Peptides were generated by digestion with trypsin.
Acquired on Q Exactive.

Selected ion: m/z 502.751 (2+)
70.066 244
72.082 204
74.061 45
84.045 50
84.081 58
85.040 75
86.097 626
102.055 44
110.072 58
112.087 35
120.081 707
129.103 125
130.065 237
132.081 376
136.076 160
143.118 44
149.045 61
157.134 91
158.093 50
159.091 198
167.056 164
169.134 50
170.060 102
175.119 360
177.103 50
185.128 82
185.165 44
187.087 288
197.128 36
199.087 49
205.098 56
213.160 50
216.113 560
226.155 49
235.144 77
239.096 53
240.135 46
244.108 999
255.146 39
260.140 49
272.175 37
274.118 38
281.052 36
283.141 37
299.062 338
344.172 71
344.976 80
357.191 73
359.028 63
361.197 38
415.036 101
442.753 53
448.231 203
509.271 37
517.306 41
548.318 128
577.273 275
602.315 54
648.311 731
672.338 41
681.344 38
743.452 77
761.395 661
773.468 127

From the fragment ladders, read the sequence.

Given a precursor m/z of 502.751 and a charge of 2+, the neutral mass equals 1003.487 Da.

y ladder (C-terminus first), start = water + proton (19.018):
y1 175.119: +156.101 = R
y2 361.197: +186.078 = W
y3 448.231: +87.034 = S
y4 577.273: +129.042 = E
y5 648.311: +71.038 = A
y6 761.395: +113.084 = L/I
Step from the last y ion to MH+: 243.10 = maybe D + Q, or E + N, or G + W; order not shown

b series | from N-terminus | start H+ (1.007):
b2 244.108: +243.101 = maybe D + Q, or E + N, or G + W; order not shown
b3 357.191: +113.083 = L/I

So far the sequence reads (243.101 Da)LAESWR, with masses in place of the unread parts. Any L could be I.

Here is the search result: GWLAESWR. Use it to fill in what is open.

GW accounts for the 243.101 gap (calc. 243.101).
Calculated mass 1003.488 Da; observed 1003.487 Da.

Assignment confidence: 99%
Fragment ions: 175.12: y_1 +R | 361.20: y_2 +W | 448.23: y_3 +S | 577.27: y_4 +E | 648.31: y_5 +A | 761.40: y_6 +L | 244.11: b_2 +GW | 357.19: b_3 +L | 158.09: y_1-NH3 | 344.17: y_2-NH3 | 216.11: a_2 | 157.13: LA-CO internal | 185.13: LA internal | 274.12: SW internal | 84.05: immonium E-H2O | 86.10: immonium L/I | 102.06: immonium E | 112.09: immonium R-NH3 | 159.09: immonium W